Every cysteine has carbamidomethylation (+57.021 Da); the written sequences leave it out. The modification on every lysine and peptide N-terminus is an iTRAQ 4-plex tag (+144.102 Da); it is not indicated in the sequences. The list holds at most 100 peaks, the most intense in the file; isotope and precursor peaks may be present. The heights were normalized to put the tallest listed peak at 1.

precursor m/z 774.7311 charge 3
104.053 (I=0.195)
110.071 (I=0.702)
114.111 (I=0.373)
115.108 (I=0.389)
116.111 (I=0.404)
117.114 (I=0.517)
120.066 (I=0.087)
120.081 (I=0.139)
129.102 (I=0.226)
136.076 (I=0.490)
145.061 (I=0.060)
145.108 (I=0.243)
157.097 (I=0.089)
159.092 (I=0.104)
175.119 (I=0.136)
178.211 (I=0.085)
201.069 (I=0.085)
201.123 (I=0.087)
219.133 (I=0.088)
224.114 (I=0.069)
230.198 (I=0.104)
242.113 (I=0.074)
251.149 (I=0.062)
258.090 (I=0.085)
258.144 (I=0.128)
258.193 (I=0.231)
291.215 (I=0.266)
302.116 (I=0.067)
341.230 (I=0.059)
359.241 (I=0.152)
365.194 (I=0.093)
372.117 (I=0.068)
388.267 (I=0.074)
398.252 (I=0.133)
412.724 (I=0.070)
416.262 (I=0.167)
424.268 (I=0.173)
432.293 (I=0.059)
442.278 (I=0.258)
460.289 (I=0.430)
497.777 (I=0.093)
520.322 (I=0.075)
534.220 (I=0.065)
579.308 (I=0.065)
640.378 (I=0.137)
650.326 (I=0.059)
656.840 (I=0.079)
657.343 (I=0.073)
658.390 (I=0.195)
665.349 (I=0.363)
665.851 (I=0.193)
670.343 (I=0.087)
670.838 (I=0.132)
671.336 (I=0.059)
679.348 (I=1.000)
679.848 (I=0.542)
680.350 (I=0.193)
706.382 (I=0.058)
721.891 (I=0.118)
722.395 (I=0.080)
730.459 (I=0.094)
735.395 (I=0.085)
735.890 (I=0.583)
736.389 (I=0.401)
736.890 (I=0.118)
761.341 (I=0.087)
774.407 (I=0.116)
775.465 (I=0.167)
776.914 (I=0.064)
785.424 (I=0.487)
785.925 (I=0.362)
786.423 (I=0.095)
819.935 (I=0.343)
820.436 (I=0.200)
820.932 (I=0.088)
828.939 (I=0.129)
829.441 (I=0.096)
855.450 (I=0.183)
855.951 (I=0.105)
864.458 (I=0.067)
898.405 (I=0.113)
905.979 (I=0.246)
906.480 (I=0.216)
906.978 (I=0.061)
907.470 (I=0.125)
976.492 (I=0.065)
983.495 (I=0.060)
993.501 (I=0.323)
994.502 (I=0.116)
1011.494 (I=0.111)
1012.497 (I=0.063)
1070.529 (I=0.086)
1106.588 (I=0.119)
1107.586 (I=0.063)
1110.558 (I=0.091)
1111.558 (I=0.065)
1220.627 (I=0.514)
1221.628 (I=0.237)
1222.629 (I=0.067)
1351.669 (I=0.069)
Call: LTTPTYGDLNHLVSATMSGVT (very strong)
Modified residues: only the fixed ones
Chemical formula: C98[13C]3H164N25[15N]O34S
Precursor error: +0.8 ppm
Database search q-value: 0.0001
Precursor neutral mass: 2321.171 Da
Cleavage: one end was not made by the enzyme
Ions assigned: 104.053 M immonium, 110.071 H immonium, 114.111 reporter, 115.108 reporter, 116.111 reporter, 117.114 reporter, 120.066 y1, 129.102 internal GV-CO, 136.076 Y immonium, 145.061 internal SG, 145.108 tag ion, 157.097 internal GV, 201.123 y2-H2O, 219.133 y2, 230.198 a1, 251.149 internal HL, 258.144 y3-H2O, 258.193 b1, 341.230 b2-H2O, 359.241 b2, 365.194 internal LNH, 432.293 a3, 442.278 b3-H2O, 460.289 b3, 534.220 internal PTYGD, 640.378 b5-H2O, 658.390 b5, 665.349 y13++, 665.851 y13++ 13C, 670.343 b11-H2O++, 670.838 b11-NH3++, 671.336 b11-NH3++ 13C, 679.348 b11++, 679.848 b11++ 13C, 680.350 b11++ 13C2, 735.890 b12++, 736.389 b12++ 13C, 736.890 b12++ 13C2, 776.914 b13-NH3++, 785.424 b13++, 785.925 b13++ 13C, 786.423 b13++ 13C2, 819.935 b14-H2O++, 820.436 b14-H2O++ 13C, 820.932 b14-H2O++ 13C2, 828.939 b14++, 829.441 b14++ 13C, 855.450 b15-H2O++, 855.951 b15-H2O++ 13C, 864.458 b15++, 905.979 b16-H2O++, 906.480 b16-H2O++ 13C, 906.978 b16-H2O++ 13C2, 993.501 b8, 994.502 b8 13C, 1106.588 b9, 1107.586 b9 13C, 1220.627 b10, 1221.628 b10 13C, 1222.629 b10 13C2

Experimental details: Sample source (organism): Mus musculus. Recorded for this sample: material: sperm; itraq mix: Cmtm4 knockout and wild type. The protease here was trypsin. Data were collected on Q Exactive.